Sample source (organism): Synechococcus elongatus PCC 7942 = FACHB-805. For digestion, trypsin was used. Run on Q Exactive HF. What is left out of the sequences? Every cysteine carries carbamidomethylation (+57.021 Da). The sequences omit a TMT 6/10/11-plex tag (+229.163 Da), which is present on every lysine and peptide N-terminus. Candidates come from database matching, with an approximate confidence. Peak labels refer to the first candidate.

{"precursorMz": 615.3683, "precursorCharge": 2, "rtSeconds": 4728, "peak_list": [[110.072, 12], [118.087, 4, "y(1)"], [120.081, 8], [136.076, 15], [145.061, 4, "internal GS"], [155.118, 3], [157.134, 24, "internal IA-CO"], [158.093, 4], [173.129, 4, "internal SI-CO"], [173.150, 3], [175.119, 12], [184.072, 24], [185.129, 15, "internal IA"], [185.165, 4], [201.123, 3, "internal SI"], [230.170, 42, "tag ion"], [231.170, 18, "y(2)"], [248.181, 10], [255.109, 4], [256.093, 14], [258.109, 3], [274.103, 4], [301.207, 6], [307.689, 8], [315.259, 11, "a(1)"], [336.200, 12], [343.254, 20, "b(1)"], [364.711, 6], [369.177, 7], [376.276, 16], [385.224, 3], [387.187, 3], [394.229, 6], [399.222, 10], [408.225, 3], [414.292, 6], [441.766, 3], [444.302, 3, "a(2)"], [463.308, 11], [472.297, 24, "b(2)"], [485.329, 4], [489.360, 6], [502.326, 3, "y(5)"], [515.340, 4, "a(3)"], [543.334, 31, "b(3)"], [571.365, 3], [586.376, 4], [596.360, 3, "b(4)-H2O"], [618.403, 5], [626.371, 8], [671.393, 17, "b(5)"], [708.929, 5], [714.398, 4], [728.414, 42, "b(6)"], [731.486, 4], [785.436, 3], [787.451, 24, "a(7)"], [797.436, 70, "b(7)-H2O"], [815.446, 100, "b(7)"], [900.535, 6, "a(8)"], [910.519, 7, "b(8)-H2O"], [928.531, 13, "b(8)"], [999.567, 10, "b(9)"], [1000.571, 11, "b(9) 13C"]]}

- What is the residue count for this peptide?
  11 amino acid residues.

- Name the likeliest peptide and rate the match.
  IEAAGGSIALV, probability 99%

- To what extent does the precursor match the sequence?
  We calculate m/z 615.3688, so the error is -0.8 ppm.

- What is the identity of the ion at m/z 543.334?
  The peak at m/z 543.334 comes from b(3), that is, the first 3 residues (IEA), charge 1+.

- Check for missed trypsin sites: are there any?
  No site was missed.

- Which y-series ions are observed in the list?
  y1, y2 and y5.